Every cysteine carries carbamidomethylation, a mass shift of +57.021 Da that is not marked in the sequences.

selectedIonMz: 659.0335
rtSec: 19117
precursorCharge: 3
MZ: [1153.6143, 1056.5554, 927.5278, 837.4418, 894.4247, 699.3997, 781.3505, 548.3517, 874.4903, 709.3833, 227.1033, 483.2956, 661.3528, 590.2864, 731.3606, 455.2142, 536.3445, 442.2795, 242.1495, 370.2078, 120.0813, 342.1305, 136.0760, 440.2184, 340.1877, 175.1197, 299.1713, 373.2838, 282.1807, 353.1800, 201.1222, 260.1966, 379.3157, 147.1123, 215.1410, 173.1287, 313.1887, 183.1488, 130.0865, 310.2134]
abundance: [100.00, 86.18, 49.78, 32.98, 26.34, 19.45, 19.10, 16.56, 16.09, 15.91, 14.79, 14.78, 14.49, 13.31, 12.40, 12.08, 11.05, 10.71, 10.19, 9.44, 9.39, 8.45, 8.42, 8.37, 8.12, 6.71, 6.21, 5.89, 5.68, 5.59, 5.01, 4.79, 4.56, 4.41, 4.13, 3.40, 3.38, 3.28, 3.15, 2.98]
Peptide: LQGLAPELPEDLYYLIK (near certain)
Mass error: +3.7 ppm; Explained intensity: 66%; Bond coverage: 12 of 16; Protein's organism: Toxoplasma gondii; Measured neutral mass: 1974.079 Da
Annotation:
y1-NH3: 130.0865
Imm-Y: 136.0760
y1: 147.1123
int. PE: 227.1033
b2: 242.1495
y2: 260.1966
int. LAP: 282.1807
b3: 299.1713
int. PEL: 340.1877
int. PED: 342.1305
int. QGLA: 370.2078
y3: 373.2838
int. LYY: 440.2184
int. LPED: 455.2142
b5: 483.2956
y4: 536.3445
y5: 699.3997
b7: 709.3833
y7: 927.5278
y8: 1056.5554
y9: 1153.6143

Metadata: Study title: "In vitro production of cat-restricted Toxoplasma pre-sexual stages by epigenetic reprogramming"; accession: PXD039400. The study's record names Homo sapiens and Toxoplasma gondii RH. Conditions of this sample: strain: RH AP2XII-1 mAID / AP2XI-2 mAID; material: infected human foreskin fibroblast cells; genotype: AP2XII-1 and AP2XI-2 conditional double knockdown (auxin-inducible degron); treatment: indole-3-acetic acid (AP2 depletion); time: 48 h; medium: DMEM with 10% fetal bovine serum. Enzyme: trypsin. Instrument = Q Exactive HF.